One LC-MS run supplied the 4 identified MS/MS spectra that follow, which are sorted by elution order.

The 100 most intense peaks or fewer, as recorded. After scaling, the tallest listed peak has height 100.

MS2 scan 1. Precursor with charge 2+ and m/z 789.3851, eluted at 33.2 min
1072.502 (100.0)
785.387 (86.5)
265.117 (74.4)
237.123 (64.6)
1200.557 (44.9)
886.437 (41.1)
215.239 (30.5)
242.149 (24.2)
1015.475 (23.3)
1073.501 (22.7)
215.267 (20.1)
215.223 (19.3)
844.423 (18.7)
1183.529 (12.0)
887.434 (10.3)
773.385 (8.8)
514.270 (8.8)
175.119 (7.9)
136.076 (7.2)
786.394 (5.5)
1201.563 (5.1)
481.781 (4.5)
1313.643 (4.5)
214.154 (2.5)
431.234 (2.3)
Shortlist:
  TYIQGETPEQANAR, probability 99%
Calculated monoisotopic mass: 1576.7481 Da
Identified fragments: 1072.50 y10, 785.39 y7, 265.12 b2, 237.12 a2, 1200.56 y11, 886.44 y8, 242.15 internal IQ, 1015.48 y9, 1073.50 y10 M+1, 1183.53 y11-NH3, 887.43 y8 M+1, 175.12 y1, 136.08 imm(Y), 786.39 y7 M+1, 1201.56 y11 M+1, 1313.64 y12, 214.15 internal IQ-CO, 431.23 y4

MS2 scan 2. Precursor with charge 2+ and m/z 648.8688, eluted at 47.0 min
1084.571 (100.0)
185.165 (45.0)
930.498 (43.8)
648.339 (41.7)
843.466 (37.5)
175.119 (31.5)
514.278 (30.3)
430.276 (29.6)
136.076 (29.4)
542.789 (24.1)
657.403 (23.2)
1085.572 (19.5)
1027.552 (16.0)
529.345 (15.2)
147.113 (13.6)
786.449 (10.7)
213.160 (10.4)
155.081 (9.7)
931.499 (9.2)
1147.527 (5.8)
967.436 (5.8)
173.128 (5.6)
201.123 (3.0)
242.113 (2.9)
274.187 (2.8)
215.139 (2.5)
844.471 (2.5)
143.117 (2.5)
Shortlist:
  LVGPSGEQVGVVR, probability 99%
Calculated monoisotopic mass: 1295.7197 Da
Identified fragments: 1084.57 y11, 185.17 a2, 930.50 y9, 843.47 y8, 175.12 y1, 514.28 y10 2+, 430.28 y4, 542.79 y11 2+, 657.40 y6, 1085.57 y11 M+1, 1027.55 y10, 529.35 y5, 786.45 y7, 213.16 b2, 155.08 internal GP, 931.50 y9 M+1, 242.11 internal GPS, 274.19 y2, 844.47 y8 M+1

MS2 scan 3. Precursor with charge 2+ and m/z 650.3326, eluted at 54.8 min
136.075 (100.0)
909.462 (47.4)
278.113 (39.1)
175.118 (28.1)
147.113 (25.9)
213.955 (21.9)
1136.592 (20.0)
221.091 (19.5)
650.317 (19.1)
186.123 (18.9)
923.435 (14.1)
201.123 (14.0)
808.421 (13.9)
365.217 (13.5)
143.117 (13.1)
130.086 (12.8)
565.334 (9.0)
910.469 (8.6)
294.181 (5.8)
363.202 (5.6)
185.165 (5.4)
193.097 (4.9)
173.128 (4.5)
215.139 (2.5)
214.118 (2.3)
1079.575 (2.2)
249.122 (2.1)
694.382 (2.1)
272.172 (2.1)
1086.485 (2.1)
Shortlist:
  YGGLTNETVAFK, probability 99%
Calculated monoisotopic mass: 1298.6507 Da
Identified fragments: 136.08 imm(Y), 909.46 y8, 278.11 b3, 147.11 y1, 1136.59 y11, 221.09 b2, 201.12 internal TV, 808.42 y7, 365.22 y3, 130.09 y1-NH3, 565.33 y5, 910.47 y8 M+1, 294.18 y2, 193.10 a2, 173.13 internal TV-CO, 215.14 internal LT, 1079.58 y10, 694.38 y6

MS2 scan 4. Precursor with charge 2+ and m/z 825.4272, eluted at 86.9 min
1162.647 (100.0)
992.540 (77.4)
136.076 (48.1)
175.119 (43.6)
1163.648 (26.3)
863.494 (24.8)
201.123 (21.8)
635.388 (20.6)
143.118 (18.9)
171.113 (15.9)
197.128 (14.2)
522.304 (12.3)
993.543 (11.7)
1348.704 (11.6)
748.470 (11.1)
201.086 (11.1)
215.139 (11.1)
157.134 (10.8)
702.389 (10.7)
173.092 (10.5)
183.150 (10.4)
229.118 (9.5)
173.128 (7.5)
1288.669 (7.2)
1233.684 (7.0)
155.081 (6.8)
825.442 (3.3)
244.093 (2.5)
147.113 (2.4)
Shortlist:
  EATDAGIEDILFVTR, probability 99%
Calculated monoisotopic mass: 1648.8308 Da
Identified fragments: 1162.65 y10, 992.54 y8, 175.12 y1, 1163.65 y10 M+1, 863.49 y7, 201.12 internal VT, 635.39 y5, 143.12 internal GI-CO, 171.11 internal GI, 522.30 y4, 993.54 y8 M+1, 1348.70 y12, 748.47 y6, 201.09 b2, 173.09 a2, 229.12 internal DI, 173.13 internal VT-CO, 1233.68 y11, 244.09 internal DAG

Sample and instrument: Ancient dental calculus from individuals at archaeological sites in the Eastern Eurasian steppe was analysed by shotgun proteomics to detect dietary milk proteins. The aim was to date the onset of ruminant and horse dairying across about 5000 years. Sample conditions: organism: Homo sapiens (ancient); material: dental calculus; extract: demineralized, SP3 protein extraction. Cleavage enzyme: trypsin. Spectra from Q Exactive.